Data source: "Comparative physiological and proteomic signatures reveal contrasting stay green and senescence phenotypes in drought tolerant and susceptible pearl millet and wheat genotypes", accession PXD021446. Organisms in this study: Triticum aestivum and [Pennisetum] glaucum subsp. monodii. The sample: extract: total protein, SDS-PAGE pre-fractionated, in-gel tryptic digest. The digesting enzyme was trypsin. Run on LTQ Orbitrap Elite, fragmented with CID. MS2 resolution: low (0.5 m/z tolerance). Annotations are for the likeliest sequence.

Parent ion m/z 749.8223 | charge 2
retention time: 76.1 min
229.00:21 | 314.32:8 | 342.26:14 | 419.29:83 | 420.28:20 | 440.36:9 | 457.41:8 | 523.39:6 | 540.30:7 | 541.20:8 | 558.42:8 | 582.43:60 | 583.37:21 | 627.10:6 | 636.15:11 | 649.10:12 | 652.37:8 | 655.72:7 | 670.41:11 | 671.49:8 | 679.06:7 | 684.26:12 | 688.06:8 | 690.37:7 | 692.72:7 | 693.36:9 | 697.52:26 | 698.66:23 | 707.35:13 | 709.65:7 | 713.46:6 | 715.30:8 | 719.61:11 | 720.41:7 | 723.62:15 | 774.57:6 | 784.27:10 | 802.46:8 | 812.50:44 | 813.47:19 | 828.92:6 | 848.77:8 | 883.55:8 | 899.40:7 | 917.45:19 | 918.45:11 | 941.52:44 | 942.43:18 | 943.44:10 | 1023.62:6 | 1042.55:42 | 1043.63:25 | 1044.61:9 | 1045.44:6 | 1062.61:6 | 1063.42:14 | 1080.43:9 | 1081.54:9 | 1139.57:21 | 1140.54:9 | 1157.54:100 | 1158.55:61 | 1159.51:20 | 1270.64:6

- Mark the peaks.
  y3 at 419.29, y4 at 582.43, y5 at 697.52, y6 at 812.50, y7 at 941.52, y8 at 1042.55, y9 at 1157.54, y10 at 1270.64, y10²⁺ at 636.15, b4 at 342.26, b5 at 457.41, b6 at 558.42, b8 at 802.46, b9 at 917.45, b10 at 1080.43, y9-H2O at 1139.57, b5-NH3 at 440.36, b6-H2O at 540.30, b7-NH3 at 670.41, b9-H2O at 899.40, b10-H2O at 1062.61, b10-NH3 at 1063.42, a4 at 314.32, y3 13C at 420.28, y4 13C at 583.37, y6 13C at 813.47, b9 13C at 918.45, y7 13C at 942.43, y8 13C at 1043.63, y9 13C at 1158.55

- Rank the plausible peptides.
  1) NGGIDTEDDYPFR (prob. 0.90)

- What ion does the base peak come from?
  m/z 1157.54 is identified as y9, representing the last 9 residues (DTEDDYPFR), charge 1+.

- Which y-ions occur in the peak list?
  y3, y4, y5, y6, y7, y8, y9 and y10.

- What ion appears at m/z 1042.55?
  The annotation at m/z 1042.55 is y8, which stands for the last 8 residues (TEDDYPFR), charge 1+.